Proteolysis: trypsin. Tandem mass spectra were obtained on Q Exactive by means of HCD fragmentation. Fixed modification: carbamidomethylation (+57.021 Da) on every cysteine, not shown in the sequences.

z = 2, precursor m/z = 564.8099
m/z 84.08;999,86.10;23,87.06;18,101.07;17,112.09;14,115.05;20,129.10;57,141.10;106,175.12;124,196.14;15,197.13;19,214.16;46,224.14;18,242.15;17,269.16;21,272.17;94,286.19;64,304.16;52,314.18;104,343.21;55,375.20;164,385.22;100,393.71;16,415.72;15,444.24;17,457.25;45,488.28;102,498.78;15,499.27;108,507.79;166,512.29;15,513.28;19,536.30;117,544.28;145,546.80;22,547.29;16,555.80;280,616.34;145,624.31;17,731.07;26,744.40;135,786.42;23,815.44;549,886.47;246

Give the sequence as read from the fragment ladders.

The precursor ion (m/z 564.8099, charge 2+) has a neutral mass of 1127.605 Da.

y ladder from the C-terminus, baseline water + proton = 19.018:
y1 175.12: +156.10 = R
y2 304.16: +129.04 = E
y3 375.20: +71.04 = A
y4 488.28: +113.08 = L/I
y5 616.34: +128.06 = Q
y6 744.40: +128.06 = Q
y7 815.44: +71.04 = A
y8 886.47: +71.03 = A
Step from the final y ion to the whole peptide (MH+): 242.14 = maybe E + L/I, or K + N; order not shown

b ladder from the N-terminus, baseline proton = 1.007:
b 314.18: +313.17 = an unread stretch
b 385.22: +71.04 = A
b 513.28: +128.06 = Q

Reading, N- to C-terminus: <gap 242.14>AAQQLAER (unresolved stretches are given as masses). L = Leu or Ile.

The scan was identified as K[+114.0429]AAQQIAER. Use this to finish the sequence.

The gap of 242.14 is K[+114.0429], calculated 242.138.
Calculated mass 1127.605 Da; observed 1127.605 Da.

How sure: 0.99
Fragment assignments: 86.10 -> imm(L/I), 101.07 -> imm(Q), 112.09 -> imm(R-NH3), 175.12 -> y1, 214.16 -> int QI-CO, 242.15 -> int QI, 286.19 -> a2, 304.16 -> y2, 314.18 -> b2, 375.20 -> y3, 385.22 -> b3, 488.28 -> y4, 513.28 -> b4, 555.80 -> precursor-H2O(2+), 616.34 -> y5, 624.31 -> b5-NH3, 744.40 -> y6, 815.44 -> y7, 886.47 -> y8